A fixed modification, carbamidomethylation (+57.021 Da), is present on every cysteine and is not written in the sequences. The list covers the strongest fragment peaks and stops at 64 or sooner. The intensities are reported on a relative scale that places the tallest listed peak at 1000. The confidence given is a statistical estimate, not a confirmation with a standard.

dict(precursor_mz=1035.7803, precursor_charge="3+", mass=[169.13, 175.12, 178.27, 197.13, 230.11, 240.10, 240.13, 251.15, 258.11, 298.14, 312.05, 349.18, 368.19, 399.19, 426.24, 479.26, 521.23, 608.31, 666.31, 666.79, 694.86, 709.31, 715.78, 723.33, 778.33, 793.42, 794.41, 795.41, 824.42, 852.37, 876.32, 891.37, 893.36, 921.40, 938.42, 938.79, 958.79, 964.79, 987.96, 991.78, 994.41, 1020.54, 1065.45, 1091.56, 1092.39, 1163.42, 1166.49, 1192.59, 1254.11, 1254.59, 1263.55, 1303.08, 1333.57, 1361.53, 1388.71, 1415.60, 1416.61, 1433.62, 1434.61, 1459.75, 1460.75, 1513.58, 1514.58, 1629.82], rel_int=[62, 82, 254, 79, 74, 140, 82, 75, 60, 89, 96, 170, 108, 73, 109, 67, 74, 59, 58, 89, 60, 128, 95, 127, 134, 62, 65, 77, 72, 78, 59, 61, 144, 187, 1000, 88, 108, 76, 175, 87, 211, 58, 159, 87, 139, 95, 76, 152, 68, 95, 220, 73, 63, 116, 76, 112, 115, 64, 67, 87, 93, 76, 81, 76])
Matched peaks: no assignments
What it could be: unknown
Observed mass: 3104.319 Da

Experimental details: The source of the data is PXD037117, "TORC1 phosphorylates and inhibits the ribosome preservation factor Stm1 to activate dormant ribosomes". The study's record names Saccharomyces cerevisiae and Homo sapiens. For these measurements the instrument was Orbitrap Fusion Lumos.